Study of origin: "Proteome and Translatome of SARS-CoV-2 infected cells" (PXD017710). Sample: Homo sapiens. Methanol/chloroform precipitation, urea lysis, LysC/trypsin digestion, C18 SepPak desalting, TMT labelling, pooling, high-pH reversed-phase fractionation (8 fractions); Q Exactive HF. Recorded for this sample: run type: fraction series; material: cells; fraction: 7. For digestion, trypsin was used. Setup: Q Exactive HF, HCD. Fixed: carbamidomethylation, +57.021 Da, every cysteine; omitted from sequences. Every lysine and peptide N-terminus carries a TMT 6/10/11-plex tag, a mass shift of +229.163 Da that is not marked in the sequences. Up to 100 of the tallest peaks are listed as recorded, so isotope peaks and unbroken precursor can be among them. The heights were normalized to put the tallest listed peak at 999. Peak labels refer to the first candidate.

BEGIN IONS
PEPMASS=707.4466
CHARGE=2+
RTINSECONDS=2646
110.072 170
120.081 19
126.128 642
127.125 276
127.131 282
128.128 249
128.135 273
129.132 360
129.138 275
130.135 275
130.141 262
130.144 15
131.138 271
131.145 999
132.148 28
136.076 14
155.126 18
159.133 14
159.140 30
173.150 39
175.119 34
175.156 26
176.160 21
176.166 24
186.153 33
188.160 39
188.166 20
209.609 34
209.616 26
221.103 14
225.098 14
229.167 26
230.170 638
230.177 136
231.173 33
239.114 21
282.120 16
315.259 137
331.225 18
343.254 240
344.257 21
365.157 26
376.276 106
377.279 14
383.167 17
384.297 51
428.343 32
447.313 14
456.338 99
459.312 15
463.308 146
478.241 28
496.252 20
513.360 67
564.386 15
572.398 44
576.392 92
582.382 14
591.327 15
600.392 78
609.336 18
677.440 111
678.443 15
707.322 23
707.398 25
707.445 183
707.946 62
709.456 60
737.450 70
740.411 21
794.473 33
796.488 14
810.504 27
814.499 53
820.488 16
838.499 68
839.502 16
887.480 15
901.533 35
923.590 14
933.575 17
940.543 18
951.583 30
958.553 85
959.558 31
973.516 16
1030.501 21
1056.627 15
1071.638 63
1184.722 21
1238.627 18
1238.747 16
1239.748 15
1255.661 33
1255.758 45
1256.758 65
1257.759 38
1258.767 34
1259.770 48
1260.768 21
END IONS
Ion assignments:
376.276  y1 +K
463.308  y2 +S
576.392  y3 +I
677.440  y4 +T
814.499  y5 +H
901.533  y6 +S
958.553  y7 +G
1071.638  y8 +I
343.254  b1 +L
456.338  b2 +I
513.360  b3 +G
600.392  b4 +S
737.450  b5 +H
838.499  b6 +T
951.583  b7 +I
796.488  y5-H2O
940.543  y7-H2O
582.382  b4-H2O
820.488  b6-H2O
933.575  b7-H2O
315.259  a1
428.343  a2
572.398  a4
709.456  a5
810.504  a6
923.590  a7
707.445  p++
221.103  internal HT-H2O
225.098  internal SH
239.114  internal HT
282.120  internal GSH
383.167  internal GSHT
110.072  immonium H
230.170  intact tag
126.128  reporter
127.125  reporter
127.131  reporter
128.128  reporter
128.135  reporter
129.132  reporter
129.138  reporter
130.135  reporter
130.141  reporter
130.144  reporter
131.138  reporter
131.145  reporter
132.148  reporter isotope
231.173  intact tag isotope
344.257  b1 isotope
377.279  y1 isotope
678.443  y4 isotope
707.946  p++ isotope
839.502  b6 isotope
959.558  y7 isotope
Matches:
1. LIGSHTISK	confident
PTMs: only the fixed ones; Mass error: +2.1 ppm; Matched intensity: 85%; Cleavages seen: 8 of 8; Source protein: E3 ubiquitin-protein ligase UBR4 (UBR4, Q5T4S7); Protein positions: 3565-3573; Measured neutral mass: 1412.879 Da